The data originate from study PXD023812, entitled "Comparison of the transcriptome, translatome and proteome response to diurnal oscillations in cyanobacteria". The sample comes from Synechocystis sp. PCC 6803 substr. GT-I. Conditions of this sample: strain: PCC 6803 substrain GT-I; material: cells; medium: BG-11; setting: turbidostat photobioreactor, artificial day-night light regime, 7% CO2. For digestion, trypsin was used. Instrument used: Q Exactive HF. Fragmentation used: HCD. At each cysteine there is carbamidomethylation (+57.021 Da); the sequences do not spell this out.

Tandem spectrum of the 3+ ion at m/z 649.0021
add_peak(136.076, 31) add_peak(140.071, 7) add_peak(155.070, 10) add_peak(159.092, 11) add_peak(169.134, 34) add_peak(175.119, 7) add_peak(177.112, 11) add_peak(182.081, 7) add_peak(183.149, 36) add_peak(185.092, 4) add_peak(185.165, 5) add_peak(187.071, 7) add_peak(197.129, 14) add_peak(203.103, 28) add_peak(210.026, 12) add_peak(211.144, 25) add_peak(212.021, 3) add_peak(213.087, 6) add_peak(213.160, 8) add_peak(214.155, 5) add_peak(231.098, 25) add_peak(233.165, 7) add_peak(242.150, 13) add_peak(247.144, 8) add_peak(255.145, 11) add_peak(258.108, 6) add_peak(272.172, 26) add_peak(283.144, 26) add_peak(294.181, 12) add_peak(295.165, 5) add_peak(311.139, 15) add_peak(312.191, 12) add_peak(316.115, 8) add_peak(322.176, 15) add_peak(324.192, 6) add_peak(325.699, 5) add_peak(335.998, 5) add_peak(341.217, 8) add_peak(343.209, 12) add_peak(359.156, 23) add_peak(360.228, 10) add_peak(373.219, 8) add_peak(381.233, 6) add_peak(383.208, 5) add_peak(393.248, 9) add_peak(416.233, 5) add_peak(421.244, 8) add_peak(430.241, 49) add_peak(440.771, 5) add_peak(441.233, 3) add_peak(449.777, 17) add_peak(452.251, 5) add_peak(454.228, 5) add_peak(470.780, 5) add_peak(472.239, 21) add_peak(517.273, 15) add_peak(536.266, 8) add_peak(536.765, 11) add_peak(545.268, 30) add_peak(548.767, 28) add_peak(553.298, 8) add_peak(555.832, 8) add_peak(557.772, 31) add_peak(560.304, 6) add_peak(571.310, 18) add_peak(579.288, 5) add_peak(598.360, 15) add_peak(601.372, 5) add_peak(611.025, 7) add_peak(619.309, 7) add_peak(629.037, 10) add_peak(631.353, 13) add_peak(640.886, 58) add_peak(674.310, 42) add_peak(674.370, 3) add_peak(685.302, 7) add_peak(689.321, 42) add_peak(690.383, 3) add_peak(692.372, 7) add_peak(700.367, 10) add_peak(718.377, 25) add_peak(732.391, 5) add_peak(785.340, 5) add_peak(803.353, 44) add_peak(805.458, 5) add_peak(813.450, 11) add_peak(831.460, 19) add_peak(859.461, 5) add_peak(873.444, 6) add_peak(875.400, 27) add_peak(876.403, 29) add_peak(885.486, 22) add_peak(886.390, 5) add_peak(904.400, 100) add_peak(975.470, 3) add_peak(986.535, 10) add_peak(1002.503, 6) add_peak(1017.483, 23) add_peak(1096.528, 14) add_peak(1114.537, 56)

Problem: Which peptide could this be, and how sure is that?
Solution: TEQLVFLPLTEEDSAPR
Match probability: 99%

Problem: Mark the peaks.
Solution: [(175.119, "y1+"), (272.172, "y2+"), (343.209, "y3+"), (430.241, "y4+"), (545.268, "y5+"), (674.310, "y6+"), (803.353, "y7+"), (904.400, "y8+"), (1017.483, "y9+"), (1114.537, "y10+"), (557.772, "y10++"), (231.098, "b2+"), (359.156, "b3+"), (472.239, "b4+"), (571.310, "b5+"), (718.377, "b6+"), (831.460, "b7+"), (255.145, "y2-NH3+"), (785.340, "y7-H2O+"), (886.390, "y8-H2O+"), (1096.528, "y10-H2O+"), (548.767, "y10-H2O++"), (213.087, "b2-H2O+"), (454.228, "b4-H2O+"), (553.298, "b5-H2O+"), (700.367, "b6-H2O+"), (813.450, "b7-H2O+"), (203.103, "a2+"), (690.383, "a6+"), (183.149, "int(LP-CO)"), (185.165, "int(LV-CO)"), (211.144, "int(LP)"), (213.160, "int(LV)"), (214.155, "int(QL-CO)"), (242.150, "int(QL)"), (247.144, "int(VF)"), (258.108, "int(EQ)"), (294.181, "int(PLT-H2O)"), (312.191, "int(PLT)"), (341.217, "int(QLV)"), (360.228, "int(LVF)"), (441.233, "int(PLTE)"), (685.302, "int(PLTEED)")]

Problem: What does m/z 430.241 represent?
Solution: m/z 430.241, ion y4+, the last 4 residues (SAPR), charge 1+.

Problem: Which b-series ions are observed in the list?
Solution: b2, b3, b4, b5, b6 and b7.